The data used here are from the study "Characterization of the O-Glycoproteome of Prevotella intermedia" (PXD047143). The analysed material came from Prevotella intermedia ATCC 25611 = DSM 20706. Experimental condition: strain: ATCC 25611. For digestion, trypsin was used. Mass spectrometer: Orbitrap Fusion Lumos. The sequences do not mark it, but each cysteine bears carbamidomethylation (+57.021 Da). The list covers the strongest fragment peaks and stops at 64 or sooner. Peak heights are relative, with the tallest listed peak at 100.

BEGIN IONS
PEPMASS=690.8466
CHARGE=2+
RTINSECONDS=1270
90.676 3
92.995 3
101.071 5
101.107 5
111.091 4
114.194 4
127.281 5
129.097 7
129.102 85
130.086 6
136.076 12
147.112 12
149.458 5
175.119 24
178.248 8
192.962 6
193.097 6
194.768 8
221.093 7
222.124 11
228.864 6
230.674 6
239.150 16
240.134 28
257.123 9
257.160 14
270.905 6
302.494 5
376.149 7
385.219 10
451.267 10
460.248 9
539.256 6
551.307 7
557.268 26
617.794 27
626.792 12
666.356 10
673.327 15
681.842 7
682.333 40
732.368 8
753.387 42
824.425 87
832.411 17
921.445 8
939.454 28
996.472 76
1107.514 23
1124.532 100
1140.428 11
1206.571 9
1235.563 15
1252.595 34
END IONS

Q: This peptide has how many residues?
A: The peptide has 12 residues.

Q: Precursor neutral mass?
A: 1379.679 Da, i.e. (m/z − 1.00728) × 2.

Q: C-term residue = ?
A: R = arginine.

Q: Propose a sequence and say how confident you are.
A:
  KQEGNASSQYLR (near certain)

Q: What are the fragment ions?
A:
175.119: y1
451.267: y3
666.356: y5
753.387: y6
824.425: y7
1124.532: y10
1252.595: y11
257.160: b2
557.268: b5
1206.571: b11
921.445: y8-NH3
1107.514: y10-NH3
1235.563: y11-NH3
617.794: y11-H2O²⁺
239.150: b2-H2O
240.134: b2-NH3
539.256: b5-H2O
101.107: a1
681.842: precursor-H2O²⁺
682.333: precursor-NH3²⁺
101.071: Q immonium
136.076: Y immonium

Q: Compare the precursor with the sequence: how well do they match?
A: Compared with the calculated m/z (690.8469), the error amounts to -0.5 ppm.